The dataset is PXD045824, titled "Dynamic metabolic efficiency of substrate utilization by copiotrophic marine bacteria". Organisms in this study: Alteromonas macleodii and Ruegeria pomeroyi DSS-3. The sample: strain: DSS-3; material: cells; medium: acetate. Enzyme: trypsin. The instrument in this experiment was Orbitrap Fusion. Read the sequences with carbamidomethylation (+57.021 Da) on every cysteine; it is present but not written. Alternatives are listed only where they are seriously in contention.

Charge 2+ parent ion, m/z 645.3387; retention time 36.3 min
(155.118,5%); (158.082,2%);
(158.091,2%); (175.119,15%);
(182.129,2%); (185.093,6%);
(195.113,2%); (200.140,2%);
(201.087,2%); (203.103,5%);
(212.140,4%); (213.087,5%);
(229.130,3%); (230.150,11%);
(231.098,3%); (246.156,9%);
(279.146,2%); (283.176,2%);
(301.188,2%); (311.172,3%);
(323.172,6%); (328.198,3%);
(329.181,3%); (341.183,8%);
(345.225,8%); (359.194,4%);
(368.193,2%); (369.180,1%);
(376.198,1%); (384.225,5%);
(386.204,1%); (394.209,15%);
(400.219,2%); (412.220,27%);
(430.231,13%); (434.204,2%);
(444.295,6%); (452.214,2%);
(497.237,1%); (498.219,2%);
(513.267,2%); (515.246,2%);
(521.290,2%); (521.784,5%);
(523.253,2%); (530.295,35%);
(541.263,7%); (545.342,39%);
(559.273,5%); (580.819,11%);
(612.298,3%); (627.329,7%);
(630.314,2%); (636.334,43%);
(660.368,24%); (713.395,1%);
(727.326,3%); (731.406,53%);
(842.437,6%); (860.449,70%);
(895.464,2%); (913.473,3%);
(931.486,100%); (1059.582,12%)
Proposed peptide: ETKAEADTVVAR (confidence 99%)
Modified residues: none; Monoisotopic mass: 1288.6623 Da; Error: +0.4 ppm; Bond coverage: 11 of 11; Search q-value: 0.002; From protein: Parvulin-like PPIase (SPO0058, Q5LWL7); Residues: 17-28; Protein's organism: Ruegeria pomeroyi; Neutral mass: 1288.663 Da; Specificity: one end was not made by the enzyme; Order taken from the database: none
Fragment matches: {"y1-17": 158.091, "y1": 175.119, "internal-KA": 200.140, "internal-AE": 201.087, "a2": 203.103, "internal-TK-18": 212.140, "b2-18": 213.087, "y2-17": 229.130, "internal-TK": 230.150, "b2": 231.098, "y2": 246.156, "internal-TKA-18": 283.176, "internal-TKA": 301.188, "internal-KAE-18": 311.172, "y3-17": 328.198, "internal-KAE": 329.181, "b3-18": 341.183, "y3": 345.225, "b3": 359.194, "internal-KAEA": 400.219, "b4-18": 412.220, "b4": 430.231, "y4": 444.295, "y10-18^2": 521.290, "y10-17^2": 521.784, "y10^2": 530.295, "b5-18": 541.263, "y5": 545.342, "b5": 559.273, "y11^2": 580.819, "b6-18": 612.298, "b6": 630.314, "precursor-18^2": 636.334, "y6": 660.368, "y7-18": 713.395, "b7-18": 727.326, "y7": 731.406, "y8-18": 842.437, "y8": 860.449, "y9-18": 913.473, "y9": 931.486, "y10": 1059.582}